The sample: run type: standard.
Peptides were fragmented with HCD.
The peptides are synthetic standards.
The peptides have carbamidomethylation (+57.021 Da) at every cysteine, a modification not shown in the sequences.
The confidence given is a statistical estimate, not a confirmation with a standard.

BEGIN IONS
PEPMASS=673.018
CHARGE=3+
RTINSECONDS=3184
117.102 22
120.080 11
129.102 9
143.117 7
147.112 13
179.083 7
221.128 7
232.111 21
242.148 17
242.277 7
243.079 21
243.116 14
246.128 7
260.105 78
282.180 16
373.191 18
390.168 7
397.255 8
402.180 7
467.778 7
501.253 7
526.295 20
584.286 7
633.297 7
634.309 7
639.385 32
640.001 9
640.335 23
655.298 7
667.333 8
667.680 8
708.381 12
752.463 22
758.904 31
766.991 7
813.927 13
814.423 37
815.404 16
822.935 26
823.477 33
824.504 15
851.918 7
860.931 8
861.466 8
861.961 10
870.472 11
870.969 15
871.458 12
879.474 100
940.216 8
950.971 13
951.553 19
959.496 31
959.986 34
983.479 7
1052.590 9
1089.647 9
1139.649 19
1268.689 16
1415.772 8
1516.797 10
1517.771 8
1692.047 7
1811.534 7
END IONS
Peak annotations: [(147.112, "y1 +K"), (397.255, "y3 +HL"), (526.295, "y4 +E"), (639.385, "y5 +L"), (752.463, "y6 +L"), (951.553, "y8 +QA"), (1052.590, "y9 +T"), (1139.649, "y10 +S"), (1268.689, "y11 +E"), (1415.772, "y12 +F"), (708.381, "y12^2"), (1516.797, "y13 +T"), (758.904, "y13^2"), (822.935, "y14^2 +Q"), (879.474, "y15^2 +L"), (959.496, "y16^2 +C"), (640.001, "y16^3"), (260.105, "b2 +VC"), (373.191, "b3 +L"), (501.253, "b4 +Q"), (129.102, "y1-H2O"), (467.778, "y8-NH3^2"), (813.927, "y14-H2O^2"), (814.423, "y14-NH3^2"), (870.472, "y15-H2O^2"), (870.969, "y15-NH3^2"), (950.971, "y16-NH3^2"), (584.286, "b5-H2O"), (232.111, "a2"), (667.333, "p-NH3^3"), (242.148, "int(LQ)"), (402.180, "int(CLQ)"), (120.080, "Imm-F")]
Peptide matches:
- VCLQTFESTQALLEHLK, probability 99%
Elemental formula: C89H145N23O28S
Calculated monoisotopic mass: 2016.0350 Da
Neutral mass: 2016.032 Da